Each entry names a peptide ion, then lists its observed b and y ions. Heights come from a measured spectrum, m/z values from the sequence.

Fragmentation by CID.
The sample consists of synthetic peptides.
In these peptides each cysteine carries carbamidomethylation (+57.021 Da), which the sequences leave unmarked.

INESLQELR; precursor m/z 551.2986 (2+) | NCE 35
175.119; 9.46 <y1> / 228.134; 29.74 <b2> / 288.203; 31.08 <y2> / 329.698; 2.70 <y5++> / 357.177; 24.33 <b3> /
373.214; 2.70 <y6++> / 417.246; 36.47 <y3> / 437.735; 12.16 <y7++> / 444.209; 13.51 <b4> / 494.757; 27.03 <y8++> /
545.304; 55.42 <y4> / 557.293; 2.70 <b5> / 658.388; 37.84 <y5> / 685.352; 12.16 <b6> / 745.420; 72.95 <y6> /
814.394; 10.81 <b7> / 874.463; 100.00 <y7> / 927.478; 10.81 <b8> / 988.506; 18.92 <y8>

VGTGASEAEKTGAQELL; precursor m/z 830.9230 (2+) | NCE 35
258.145; 2.00 <b3> / 374.229; 3.00 <y3> / 386.203; 4.00 <b5> / 473.235; 1.00 <b6> / 502.287; 4.00 <y4> /
544.765; 2.00 <b12++> / 573.324; 2.00 <y5> / 580.283; 2.00 <b13++> / 594.809; 1.00 <y11++> / 602.278; 5.00 <b7> /
630.346; 5.00 <y6> / 638.325; 2.00 <y12++> / 644.312; 9.00 <b14++> / 673.315; 9.00 <b8> / 702.354; 4.00 <y14++> /
708.834; 62.99 <b15++> / 731.393; 11.00 <y7> / 752.878; 6.00 <y15++> / 765.376; 100.00 <b16++> / 781.389; 3.00 <y16++> /
802.358; 12.00 <b9> / 859.488; 24.00 <y8> / 930.453; 18.99 <b10> / 988.531; 16.00 <y9> / 1031.500; 18.01 <b11> /
1059.568; 21.00 <y10> / 1088.522; 7.00 <b12> / 1159.559; 16.00 <b13> / 1188.611; 8.00 <y11> / 1275.643; 13.00 <y12> /
1287.618; 13.00 <b14> / 1346.680; 1.00 <y13> / 1403.701; 1.00 <y14> / 1416.660; 3.00 <b15>

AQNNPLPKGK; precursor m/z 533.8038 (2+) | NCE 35
200.103; 23.00 <b2> / 204.134; 10.00 <y2> / 314.146; 9.00 <b3> / 332.229; 5.00 <y3> / 377.235; 1.00 <y7++> /
428.189; 22.00 <b4> / 429.282; 100.00 <y4> / 434.256; 17.00 <y8++> / 498.285; 9.00 <y9++> / 525.242; 49.00 <b5> /
542.366; 4.00 <y5> / 638.326; 29.00 <b6> / 639.419; 89.99 <y6> / 735.378; 4.00 <b7> / 753.462; 22.00 <y7> /
863.473; 8.00 <b8> / 867.505; 48.00 <y8> / 920.495; 5.00 <b9>

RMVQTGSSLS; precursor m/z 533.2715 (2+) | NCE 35
219.134; 4.88 <y2> / 288.149; 4.88 <b2> / 306.166; 2.44 <y3> / 337.176; 2.44 <b6++> / 380.692; 2.44 <b7++> /
387.217; 7.32 <b3> / 424.208; 7.32 <b8++> / 450.219; 4.88 <y5> / 480.750; 100.00 <b9++> / 515.276; 48.78 <b4> /
551.267; 12.19 <y6> / 616.324; 7.32 <b5> / 673.345; 4.88 <b6> / 679.326; 4.88 <y7> / 760.377; 14.64 <b7> /
847.409; 29.27 <b8> / 960.493; 4.88 <b9>

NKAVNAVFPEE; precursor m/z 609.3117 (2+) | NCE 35
243.145; 2.00 <b2> / 277.103; 1.00 <y2> / 314.182; 1.00 <b3> / 349.203; 1.00 <b7++> / 374.156; 81.01 <y3> /
413.251; 18.01 <b4> / 471.264; 2.00 <b9++> / 521.224; 68.02 <y4> / 527.294; 6.00 <b5> / 535.785; 6.00 <b10++> /
552.290; 3.00 <y10++> / 598.331; 5.00 <b6> / 620.293; 2.00 <y5> / 691.330; 5.00 <y6> / 697.399; 72.02 <b7> /
805.373; 18.99 <y7> / 844.468; 100.00 <b8> / 904.441; 1.00 <y8> / 941.520; 2.00 <b9> / 975.478; 5.00 <y9> /
1070.563; 5.00 <b10>

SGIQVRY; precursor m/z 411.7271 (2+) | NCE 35
145.061; 2.00 <b2> / 182.081; 24.00 <y1> / 258.145; 29.00 <b3> / 283.158; 3.00 <y4++> / 321.190; 13.00 <b6++> /
338.182; 24.00 <y2> / 339.700; 50.00 <y5++> / 368.211; 4.00 <y6++> / 386.203; 13.00 <b4> / 437.251; 42.99 <y3> /
485.272; 10.00 <b5> / 565.309; 100.00 <y4> / 641.373; 37.01 <b6> / 678.393; 7.00 <y5> / 735.415; 3.00 <y6>

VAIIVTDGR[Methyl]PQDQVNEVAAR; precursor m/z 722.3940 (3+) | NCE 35
284.197; 9.00 <b3> / 317.193; 1.00 <y3> / 397.281; 14.00 <b4> / 416.262; 2.00 <y4> / 470.285; 2.00 <b9++> /
496.349; 11.00 <b5> / 545.304; 2.00 <y5> / 582.840; 2.00 <b11++> / 597.397; 5.00 <b6> / 613.810; 23.00 <y11++> /
640.354; 2.00 <b12++> / 659.347; 14.00 <y6> / 698.868; 5.00 <y12++> / 704.383; 18.99 <b13++> / 712.424; 11.00 <b7> /
727.379; 3.00 <y13++> / 753.917; 10.00 <b14++> / 758.416; 4.00 <y7> / 769.445; 3.00 <b8> / 784.892; 18.01 <y14++> /
810.939; 2.00 <b15++> / 835.416; 100.00 <y15++> / 875.460; 8.00 <b16++> / 884.950; 97.02 <y16++> / 886.474; 5.00 <y8> /
924.994; 4.00 <b17++> / 939.562; 14.00 <b9> / 941.492; 58.01 <y17++> / 960.513; 2.00 <b18++> / 996.031; 3.00 <b19++> /
998.035; 14.00 <y18++> / 1001.501; 1.00 <y9> / 1033.553; 2.00 <y19++> / 1226.612; 6.00 <y11>

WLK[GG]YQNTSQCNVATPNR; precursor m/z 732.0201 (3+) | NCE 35
271.658; 7.00 <b3++> / 289.162; 1.00 <y2> / 300.171; 6.00 <b2> / 329.188; 2.00 <y6++> / 386.215; 49.00 <y3> /
466.224; 5.00 <y8++> / 487.262; 46.00 <y4> / 524.764; 2.00 <b7++> / 530.254; 6.00 <y9++> / 542.309; 20.00 <b3> /
558.299; 100.00 <y5> / 568.280; 4.00 <b8++> / 573.770; 6.00 <y10++> / 624.294; 6.00 <y11++> / 632.309; 9.00 <b9++> /
657.368; 13.00 <y6> / 681.315; 10.00 <y12++> / 705.372; 14.00 <b4> / 712.325; 11.00 <b10++> / 745.344; 3.00 <y13++> /
769.346; 7.00 <b11++> / 771.411; 14.00 <y7> / 818.880; 39.99 <b12++> / 826.876; 12.00 <y14++> / 833.430; 9.00 <b5> /
854.399; 22.00 <b13++> / 904.923; 18.01 <b14++> / 931.441; 15.00 <y8> / 947.945; 50.98 <y15++> / 1004.487; 2.00 <y16++> /
1010.471; 2.00 <b16++> / 1048.521; 8.00 <b7> / 1059.500; 5.00 <y9> / 1135.553; 4.00 <b8> / 1146.532; 4.00 <y10> /
1247.580; 1.00 <y11> / 1263.612; 3.00 <b9>

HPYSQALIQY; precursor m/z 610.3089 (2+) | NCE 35
182.081; 2.00 <y1> / 235.119; 2.00 <b2> / 310.140; 35.01 <y2> / 342.659; 1.00 <b6++> / 399.201; 14.00 <b7++> /
423.224; 18.01 <y3> / 455.743; 100.00 <b8++> / 519.772; 50.98 <b9++> / 536.308; 4.00 <y4> / 684.310; 7.00 <b6> /
797.394; 58.01 <b7> / 910.478; 81.98 <b8> / 985.499; 1.00 <y8> / 1038.537; 10.00 <b9>